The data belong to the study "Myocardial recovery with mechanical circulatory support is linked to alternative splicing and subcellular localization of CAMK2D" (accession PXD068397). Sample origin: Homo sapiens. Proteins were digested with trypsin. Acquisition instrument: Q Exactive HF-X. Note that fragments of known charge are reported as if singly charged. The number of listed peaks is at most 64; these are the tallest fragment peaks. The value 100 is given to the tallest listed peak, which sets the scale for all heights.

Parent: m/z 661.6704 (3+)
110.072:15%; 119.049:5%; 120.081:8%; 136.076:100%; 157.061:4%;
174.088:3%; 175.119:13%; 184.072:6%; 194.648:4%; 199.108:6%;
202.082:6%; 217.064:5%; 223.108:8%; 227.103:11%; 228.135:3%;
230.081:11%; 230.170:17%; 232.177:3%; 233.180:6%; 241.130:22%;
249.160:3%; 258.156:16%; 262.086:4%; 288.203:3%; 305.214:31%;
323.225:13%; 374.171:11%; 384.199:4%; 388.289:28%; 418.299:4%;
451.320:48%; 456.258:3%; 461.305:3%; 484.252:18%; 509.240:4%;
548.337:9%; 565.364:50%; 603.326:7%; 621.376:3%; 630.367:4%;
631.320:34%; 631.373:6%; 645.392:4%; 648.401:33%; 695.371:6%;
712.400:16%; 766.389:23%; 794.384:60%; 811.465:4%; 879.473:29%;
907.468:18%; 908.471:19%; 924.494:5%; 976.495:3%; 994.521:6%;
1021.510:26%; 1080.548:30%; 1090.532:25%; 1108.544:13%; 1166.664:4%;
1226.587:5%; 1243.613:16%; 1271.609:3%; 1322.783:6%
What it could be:
1. TRPEFYLNSYM(ox)NK(tmtpro) (0.99)
Cleavages seen: 10 of 12 | Species: Homo sapiens | Precursor neutral mass: 1981.989 Da | Residues the ladder does not order: T1-R2, P3-E4
Peaks accounted for: 120.081 imm F, 136.076 imm Y, 174.088 int NS-CO, 184.072 int NS-H2O, 199.108 int PE-CO, 202.082 int NS, 227.103 int PE, 228.135 int LN, 241.130 b(2)-NH3, 258.156 b(2), 262.086 int M(ox)N, 305.214 cleaved tag, 374.171 int PEF, 451.320 y(1), 456.258 a(4), 484.252 b(4), 548.337 y(2)-NH3, 565.364 y(2), 603.326 a(5), 631.320 b(5), 648.401 y(3)-CH4SO, 695.371 y(3)-NH3, 712.400 y(3), 766.389 a(6), 794.384 b(6), 811.465 y(4)-CH4SO, 879.473 a(7), 907.468 b(7), 908.471 b(7) isotope, 1021.510 b(8), 1080.548 a(9), 1090.532 b(9)-H2O, 1108.544 b(9), 1243.613 a(10), 1271.609 b(10)